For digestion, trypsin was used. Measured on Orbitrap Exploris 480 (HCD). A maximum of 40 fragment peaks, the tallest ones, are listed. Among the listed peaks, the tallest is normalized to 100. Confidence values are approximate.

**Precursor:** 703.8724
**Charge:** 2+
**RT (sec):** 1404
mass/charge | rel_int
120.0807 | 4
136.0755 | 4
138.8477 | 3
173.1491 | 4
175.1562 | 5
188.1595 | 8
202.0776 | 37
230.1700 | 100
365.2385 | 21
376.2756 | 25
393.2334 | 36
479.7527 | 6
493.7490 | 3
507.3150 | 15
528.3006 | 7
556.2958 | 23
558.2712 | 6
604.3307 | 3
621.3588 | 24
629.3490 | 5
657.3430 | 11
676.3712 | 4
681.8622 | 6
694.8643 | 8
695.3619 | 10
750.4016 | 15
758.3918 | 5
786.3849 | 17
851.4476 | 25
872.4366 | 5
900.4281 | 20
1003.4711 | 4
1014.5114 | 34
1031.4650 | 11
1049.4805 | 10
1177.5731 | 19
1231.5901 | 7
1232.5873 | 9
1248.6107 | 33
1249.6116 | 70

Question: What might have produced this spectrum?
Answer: (tmt)-YYTENMK(tmt)
Assignment confidence: 99%

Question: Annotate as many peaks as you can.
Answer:
Imm-Y: 136.0755
whole tag: 230.1700
a1: 365.2385
y1: 376.2756
b1: 393.2334
y2: 507.3150
a2: 528.3006
b2: 556.2958
y3-NH3: 604.3307
y3: 621.3588
a3: 629.3490
b3: 657.3430
p-H2O^2+: 694.8643
p-NH3^2+: 695.3619
y4: 750.4016
a4: 758.3918
b4: 786.3849
y5: 851.4476
a5: 872.4366
b5: 900.4281
a6: 1003.4711
y6: 1014.5114
b6: 1031.4650

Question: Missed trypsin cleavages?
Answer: None present.

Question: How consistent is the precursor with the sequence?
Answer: From the calculated m/z, 703.8731, an error of -1.1 ppm follows.